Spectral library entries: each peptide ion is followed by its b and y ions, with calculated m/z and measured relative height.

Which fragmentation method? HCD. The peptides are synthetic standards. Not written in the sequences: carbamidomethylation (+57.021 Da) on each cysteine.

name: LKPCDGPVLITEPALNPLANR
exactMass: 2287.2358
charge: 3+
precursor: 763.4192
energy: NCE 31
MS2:
175.119 -- 34 y1
242.186 -- 88 b2
285.672 -- 37 y5^2
289.162 -- 25 y2
339.239 -- 7 b3
342.693 -- 7 y6^2
360.199 -- 42 y3
384.689 -- 11 b7^2
434.223 -- 36 b8^2
473.283 -- 25 y4
483.280 -- 266 y9^2
490.765 -- 43 b9^2
499.270 -- 4 b4
547.307 -- 11 b10^2
547.801 -- 7 y10^2
570.336 -- 395 y5
597.831 -- 18 b11^2
614.297 -- 28 b5
662.352 -- 9 b12^2
671.318 -- 16 b6
684.379 -- 250 y6
746.397 -- 6 b14^2
768.371 -- 5 b7
797.463 -- 143 y7
867.439 -- 183 b8
965.553 -- 999 y9
980.523 -- 238 b9
1024.036 -- 5 y19^2
1093.607 -- 63 b10
1094.595 -- 127 y10
1194.655 -- 19 b11
1195.643 -- 158 y11
1308.727 -- 23 y12
1323.698 -- 46 b12
1491.788 -- 5 b14

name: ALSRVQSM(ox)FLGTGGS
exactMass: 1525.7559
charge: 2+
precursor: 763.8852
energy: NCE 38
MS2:
106.050 -- 513 y1
163.071 -- 399 y2
185.128 -- 316 b2
220.093 -- 320 y3
272.160 -- 121 b3
321.140 -- 271 y4
371.714 -- 131 b7^2
378.162 -- 216 y5
428.262 -- 604 b4
445.232 -- 267 b8^2
491.246 -- 93 y6
518.766 -- 61 b9^2
527.330 -- 290 b5
655.389 -- 734 b6
742.421 -- 472 b7
889.456 -- 999 b8
1036.524 -- 798 b9
1149.609 -- 205 b10
1206.630 -- 110 b11
1307.678 -- 25 b12

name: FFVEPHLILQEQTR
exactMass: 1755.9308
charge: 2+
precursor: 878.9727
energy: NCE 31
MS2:
175.119 -- 103 y1
276.167 -- 21 y2
295.144 -- 734 b2
394.213 -- 211 b3
404.225 -- 71 y3
523.255 -- 79 b4
533.268 -- 77 y4
569.322 -- 300 y9^2
617.849 -- 725 y10^2
661.326 -- 158 y5
682.370 -- 74 y11^2
731.904 -- 98 y12^2
757.367 -- 80 b6
774.410 -- 405 y6
805.438 -- 52 y13^2
870.451 -- 182 b7
887.495 -- 590 y7
983.535 -- 76 b8
1000.579 -- 460 y8
1137.637 -- 181 y9
1234.690 -- 999 y10
1363.733 -- 118 y11
1462.801 -- 67 y12

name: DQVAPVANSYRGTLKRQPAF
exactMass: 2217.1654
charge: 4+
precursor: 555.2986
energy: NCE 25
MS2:
166.086 -- 86 y1
244.093 -- 402 b2
343.161 -- 136 b3
414.198 -- 44 b4
511.251 -- 11 b5
534.286 -- 12 b15^3
569.981 -- 20 y15^3
602.332 -- 999 y16^3
626.011 -- 711 y17^3
659.034 -- 372 y18^3
712.394 -- 21 y12^2
769.415 -- 23 y13^2
804.934 -- 83 y14^2
854.468 -- 33 y15^2
902.995 -- 79 y16^2
938.513 -- 13 y17^2

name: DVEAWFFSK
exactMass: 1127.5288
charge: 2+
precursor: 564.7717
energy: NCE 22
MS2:
147.113 -- 26 y1
215.103 -- 669 b2
234.145 -- 88 y2
344.145 -- 240 b3
357.684 -- 28 y5^2
381.213 -- 131 y3
393.203 -- 3 y6^2
415.182 -- 141 b4
457.724 -- 63 y7^2
507.258 -- 23 y8^2
528.282 -- 205 y4
601.262 -- 39 b5
714.361 -- 305 y5
748.330 -- 22 b6
785.398 -- 441 y6
895.398 -- 18 b7
914.441 -- 999 y7
982.430 -- 6 b8

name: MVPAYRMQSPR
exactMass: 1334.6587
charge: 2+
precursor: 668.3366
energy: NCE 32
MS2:
175.119 -- 203 y1
231.116 -- 160 b2
272.172 -- 126 y2
359.204 -- 61 y3
469.237 -- 41 y7^2
487.262 -- 45 y4
553.282 -- 999 y9^2
602.816 -- 46 y10^2
618.303 -- 153 y5
718.370 -- 30 b6
937.467 -- 23 y7
977.470 -- 26 b8
1008.504 -- 22 y8
1064.502 -- 87 b9
1105.557 -- 146 y9

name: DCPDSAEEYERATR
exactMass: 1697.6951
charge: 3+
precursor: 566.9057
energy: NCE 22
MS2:
175.119 -- 2 y1
276.065 -- 182 b2
373.118 -- 1 b3
398.209 -- 2 y6^2
462.730 -- 2 y7^2
503.305 -- 1 y4
527.252 -- 6 y8^2
562.770 -- 10 y9^2
606.286 -- 39 y10^2
663.800 -- 28 y11^2
712.326 -- 999 y12^2
792.341 -- 1 y13^2

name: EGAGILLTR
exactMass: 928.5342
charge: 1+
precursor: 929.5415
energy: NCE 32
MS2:
175.119 -- 900 y1
276.167 -- 110 y2
315.130 -- 397 b4
389.251 -- 106 y3
428.214 -- 509 b5
541.298 -- 420 b6
654.382 -- 187 b7
800.499 -- 999 y8

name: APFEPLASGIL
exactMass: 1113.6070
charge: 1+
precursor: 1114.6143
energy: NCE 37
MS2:
132.102 -- 18 y1
169.097 -- 726 b2
245.186 -- 38 y2
316.166 -- 539 b3
445.208 -- 999 b4
460.277 -- 41 y5
542.261 -- 151 b5
655.345 -- 215 b6
670.413 -- 175 y7
726.382 -- 75 b7
813.414 -- 19 b8
870.436 -- 39 b9

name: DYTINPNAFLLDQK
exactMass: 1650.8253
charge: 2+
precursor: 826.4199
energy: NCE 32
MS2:
147.113 -- 74 y1
275.171 -- 229 y2
279.098 -- 645 b2
380.145 -- 756 b3
390.198 -- 259 y3
493.229 -- 38 b4
503.282 -- 301 y4
523.287 -- 110 y9^2
580.309 -- 20 y10^2
607.272 -- 25 b5
616.366 -- 276 y5
763.435 -- 207 y6
818.368 -- 7 b7
834.472 -- 164 y7
948.515 -- 127 y8
1045.568 -- 999 y9
1159.611 -- 451 y10
1272.695 -- 79 y11
1373.742 -- 39 y12

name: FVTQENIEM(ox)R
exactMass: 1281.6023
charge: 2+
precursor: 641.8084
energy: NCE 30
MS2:
175.119 -- 100 y1
247.144 -- 571 b2
322.154 -- 147 y2
348.192 -- 111 b3
451.197 -- 300 y3
468.216 -- 80 y7^2
476.250 -- 25 b4
518.740 -- 209 y8^2
564.281 -- 116 y4
568.274 -- 24 y9^2
605.293 -- 27 b5
678.324 -- 392 y5
719.336 -- 7 b6
807.367 -- 737 y6
832.420 -- 11 b7
935.425 -- 335 y7
1036.473 -- 999 y8
1135.541 -- 46 y9

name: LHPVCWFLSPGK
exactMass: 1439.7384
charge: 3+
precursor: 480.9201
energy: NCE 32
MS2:
147.113 -- 81 y1
204.134 -- 167 y2
251.150 -- 422 b2
251.155 -- 422 y5^2
301.187 -- 999 y3
304.155 -- 16 b5^2
324.689 -- 19 y6^2
348.203 -- 28 b3
388.219 -- 525 y4
397.194 -- 35 b6^2
447.271 -- 111 b4
501.303 -- 450 y5
595.805 -- 11 y10^2
607.302 -- 360 b5
648.372 -- 264 y6
664.334 -- 25 y11^2
793.381 -- 230 b6
834.451 -- 69 y7
940.450 -- 65 b7
994.482 -- 27 y8

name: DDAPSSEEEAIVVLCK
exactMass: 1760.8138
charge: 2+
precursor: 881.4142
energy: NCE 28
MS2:
147.113 -- 36 y1
231.061 -- 139 b2
302.098 -- 81 b3
307.143 -- 172 y2
399.151 -- 29 b4
420.228 -- 220 y3
486.183 -- 12 b5
519.296 -- 194 y4
573.215 -- 9 b6
618.364 -- 152 y5
702.258 -- 20 b7
730.869 -- 999 y13^2
766.387 -- 140 y14^2
802.486 -- 84 y7
831.300 -- 14 b8
931.528 -- 89 y8
960.343 -- 12 b9
1031.380 -- 29 b10
1060.571 -- 127 y9
1144.464 -- 19 b11
1189.613 -- 72 y10
1243.532 -- 15 b12
1276.645 -- 90 y11
1363.677 -- 66 y12
1460.730 -- 54 y13